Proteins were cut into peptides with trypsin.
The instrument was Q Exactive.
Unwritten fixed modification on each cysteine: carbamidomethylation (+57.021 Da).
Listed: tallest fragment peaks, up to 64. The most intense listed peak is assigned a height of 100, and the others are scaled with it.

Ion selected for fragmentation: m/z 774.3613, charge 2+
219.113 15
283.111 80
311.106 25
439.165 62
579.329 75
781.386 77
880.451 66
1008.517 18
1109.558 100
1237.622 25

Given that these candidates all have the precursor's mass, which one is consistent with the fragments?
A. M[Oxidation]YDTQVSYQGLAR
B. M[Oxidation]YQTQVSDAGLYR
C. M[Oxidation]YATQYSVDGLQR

B, that is, M[Oxidation]YQTQVSDAGLYR. Tally of matched b and y ions: 2 for A, 8 for B and 2 for C.

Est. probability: 0.99
Labelled peaks: {"283.111": "a2", "311.106": "b2", "439.165": "b3", "579.329": "y5", "781.386": "y7", "880.451": "y8", "1008.517": "y9", "1109.558": "y10", "1237.622": "y11"}